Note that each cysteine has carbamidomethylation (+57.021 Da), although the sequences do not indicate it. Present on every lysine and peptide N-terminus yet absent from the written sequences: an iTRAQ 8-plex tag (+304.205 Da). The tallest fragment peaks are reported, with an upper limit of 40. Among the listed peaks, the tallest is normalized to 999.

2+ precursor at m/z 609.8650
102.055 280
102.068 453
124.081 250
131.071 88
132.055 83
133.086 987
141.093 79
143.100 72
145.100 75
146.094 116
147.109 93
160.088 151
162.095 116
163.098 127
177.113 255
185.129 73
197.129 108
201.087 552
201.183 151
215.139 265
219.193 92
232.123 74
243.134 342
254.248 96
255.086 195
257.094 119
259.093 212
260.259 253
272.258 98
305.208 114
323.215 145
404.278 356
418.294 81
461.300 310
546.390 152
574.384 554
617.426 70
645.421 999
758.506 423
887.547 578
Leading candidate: VGLALELEA - 0.98
Modifications: only the fixed ones | Precursor mass error: -1.6 ppm | Share of listed intensity explained: 53% | Bonds covered: 6 of 8 | Protein match: Non-selective voltage-gated ion channel VDAC2 (VDAC2, P45880) | Protein positions: 286-294 | Organism: Homo sapiens | Observed mass: 1217.715 Da | Order taken from the database: L7-A9
What each peak is:
ion	m/z
imm E	102.06
internal LA	185.13
y2-H2O	201.09
internal LE-CO	215.14
internal LE	243.13
tag ion	305.21
b1	404.28
b2	461.30
a3	546.39
b3	574.38
a4	617.43
b4	645.42
b5	758.51
b6	887.55

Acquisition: The sample originates from Homo sapiens. Recorded for this sample: material: uterosacral ligament connective tissue. Digestion: trypsin. Spectra from Q Exactive.